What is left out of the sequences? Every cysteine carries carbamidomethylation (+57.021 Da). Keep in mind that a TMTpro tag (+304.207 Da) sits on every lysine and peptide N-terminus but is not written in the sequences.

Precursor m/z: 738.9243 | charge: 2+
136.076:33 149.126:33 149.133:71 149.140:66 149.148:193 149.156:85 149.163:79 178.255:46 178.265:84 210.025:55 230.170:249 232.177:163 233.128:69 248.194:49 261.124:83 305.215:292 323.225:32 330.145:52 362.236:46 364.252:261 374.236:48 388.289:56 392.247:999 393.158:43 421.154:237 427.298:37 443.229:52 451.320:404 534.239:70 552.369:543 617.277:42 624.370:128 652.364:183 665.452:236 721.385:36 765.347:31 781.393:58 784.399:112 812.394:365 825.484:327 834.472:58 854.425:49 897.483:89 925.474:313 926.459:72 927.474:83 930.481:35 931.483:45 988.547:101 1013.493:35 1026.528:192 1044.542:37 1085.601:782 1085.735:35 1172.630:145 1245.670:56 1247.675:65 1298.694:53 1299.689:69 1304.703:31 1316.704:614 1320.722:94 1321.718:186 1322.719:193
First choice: SPYCITK (0.99)
Molecular formula: C54[13C]14H111N11[15N]4O18S | Calculated mass: 1475.8303 Da | Mass error: +2.5 ppm | Intensity explained: 61% | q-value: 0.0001 | Source protein: D-beta-hydroxybutyrate dehydrogenase, mitochondrial (Bdh1, Q80XN0) | Protein positions: 206-212 | Measured neutral mass: 1475.834 Da
What each peak is:
136.076	immonium Y
233.128	int PY-CO
261.124	int PY
305.215	whole tag
364.252	a1
392.247	b1
421.154	int PYC
451.320	y1
534.239	int PYCI
552.369	y2
624.370	a3
652.364	b3
665.452	y3
784.399	a4
812.394	b4
825.484	y4
897.483	a5
925.474	b5
988.547	y5
1026.528	b6
1085.601	y6

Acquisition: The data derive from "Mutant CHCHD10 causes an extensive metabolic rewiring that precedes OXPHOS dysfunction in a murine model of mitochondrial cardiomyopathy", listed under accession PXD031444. Sample origin: Mus musculus. Conditions of this sample: material: heart. The digesting enzyme was trypsin. The spectra come from Orbitrap Fusion Lumos, and fragmentation was by HCD.